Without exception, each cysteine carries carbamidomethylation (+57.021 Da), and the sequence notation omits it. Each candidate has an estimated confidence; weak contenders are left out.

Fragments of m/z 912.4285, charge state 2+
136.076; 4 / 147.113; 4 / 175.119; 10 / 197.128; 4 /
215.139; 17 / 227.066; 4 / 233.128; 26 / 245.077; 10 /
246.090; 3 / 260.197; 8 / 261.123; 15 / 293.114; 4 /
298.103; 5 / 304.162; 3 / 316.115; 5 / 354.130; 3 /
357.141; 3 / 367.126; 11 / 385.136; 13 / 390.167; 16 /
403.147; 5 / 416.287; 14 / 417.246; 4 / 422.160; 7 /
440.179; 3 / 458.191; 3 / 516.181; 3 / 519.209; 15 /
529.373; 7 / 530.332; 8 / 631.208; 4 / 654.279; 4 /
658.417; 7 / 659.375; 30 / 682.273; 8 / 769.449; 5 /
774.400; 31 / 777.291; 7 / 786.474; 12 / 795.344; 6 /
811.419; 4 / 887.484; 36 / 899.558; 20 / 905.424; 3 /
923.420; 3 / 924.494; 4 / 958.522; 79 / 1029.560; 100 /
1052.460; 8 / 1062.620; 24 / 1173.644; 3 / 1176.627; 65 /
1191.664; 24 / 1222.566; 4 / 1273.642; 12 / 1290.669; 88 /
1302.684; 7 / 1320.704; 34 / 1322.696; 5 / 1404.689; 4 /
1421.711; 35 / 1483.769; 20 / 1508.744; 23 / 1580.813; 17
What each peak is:
175.119 → y1 +R
304.162 → y2 +E
417.246 → y3 +L
530.332 → y4 +L
659.375 → y5 +E
774.400 → y6 +D
887.484 → y7 +I
958.522 → y8 +A
1029.560 → y9 +A
1176.627 → y10 +F
1290.669 → y11 +N
1421.711 → y12 +M
1508.744 → y13 +S
245.077 → b2 +ED
316.115 → b3 +A
403.147 → b4 +S
1273.642 → y11-NH3
1404.689 → y12-NH3
227.066 → b2-H2O
298.103 → b3-H2O
385.136 → b4-H2O
516.181 → b5-H2O
631.208 → b6-NH3
777.291 → b7-H2O
246.090 → int. MN
Possible identities:
* EDASMNFAAIDELLER: 99%
Calculated monoisotopic mass: 1822.8407 Da
Precursor error: +0.9 ppm
Share of listed intensity explained: 60%
Bond coverage: 14 of 15
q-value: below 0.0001
Species: Staphylococcus aureus
Order not fixed by the main ion series: E1-D2
Likely also present: EIPYEEYLQEIGVLK (2+), giving y1 147.113, y2 260.197, y4 416.287, y5 529.373, y6 658.417, y7 786.474, y8 899.558, y9 1062.620, y10 1191.664, y11 1320.704, y12 1483.769, y13 1580.813

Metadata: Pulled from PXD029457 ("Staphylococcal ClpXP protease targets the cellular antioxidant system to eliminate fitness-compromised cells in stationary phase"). Sample organism: Staphylococcus aureus. The proteins had been digested by trypsin. What were the spectra measured on? Orbitrap Fusion Lumos.